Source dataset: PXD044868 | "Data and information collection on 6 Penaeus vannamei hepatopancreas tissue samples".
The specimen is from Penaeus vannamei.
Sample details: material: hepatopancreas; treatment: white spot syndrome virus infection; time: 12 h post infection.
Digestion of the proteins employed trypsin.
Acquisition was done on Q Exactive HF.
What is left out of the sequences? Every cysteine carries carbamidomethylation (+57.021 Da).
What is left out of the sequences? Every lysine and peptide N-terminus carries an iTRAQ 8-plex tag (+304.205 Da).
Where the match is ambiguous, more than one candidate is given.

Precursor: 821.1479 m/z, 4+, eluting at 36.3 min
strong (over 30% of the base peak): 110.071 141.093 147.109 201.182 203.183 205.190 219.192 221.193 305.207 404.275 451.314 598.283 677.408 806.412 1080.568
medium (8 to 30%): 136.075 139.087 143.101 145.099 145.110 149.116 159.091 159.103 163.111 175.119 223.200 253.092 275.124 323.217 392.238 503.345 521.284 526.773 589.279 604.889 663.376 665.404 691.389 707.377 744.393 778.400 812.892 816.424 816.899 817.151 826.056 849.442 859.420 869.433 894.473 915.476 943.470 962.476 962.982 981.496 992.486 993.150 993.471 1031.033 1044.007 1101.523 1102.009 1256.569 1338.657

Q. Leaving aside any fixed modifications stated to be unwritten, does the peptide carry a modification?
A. Modifications to report: none.

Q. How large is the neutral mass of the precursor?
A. Subtract 1.00728 from the m/z and multiply the result by 4: 3280.562 Da.

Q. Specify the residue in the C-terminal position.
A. Residue: lysine (K).

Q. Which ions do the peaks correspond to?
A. 110.071: imm H | 136.075: imm Y | 159.091: imm W | 392.238: b1+ | 451.314: y1+ | 521.284: b2+ | 589.279: b8-H2O++ | 598.283: b8++ | 691.389: b4+ | 806.412: b5+ | 812.892: y12++ | 816.899: precursor-NH3++++ | 817.151: precursor-NH3++++ isotope | 826.056: y18+++ | 869.433: y13++ | 915.476: a6+ | 943.470: b6+ | 962.476: y14++ | 962.982: y14++ isotope | 1044.007: y15++ | 1101.523: y16++

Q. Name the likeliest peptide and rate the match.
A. SEGIDHHDYWLGGRDEAEEGSWK
Certainty: 99%

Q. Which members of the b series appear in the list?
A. b1, b2, b4, b5, b6 and b8.

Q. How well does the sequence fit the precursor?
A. The theoretical m/z is 821.1481, which gives an error of -0.3 ppm.

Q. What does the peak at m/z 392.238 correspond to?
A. What appears at m/z 392.238 is b1+, namely the first residue (S), charge 1+.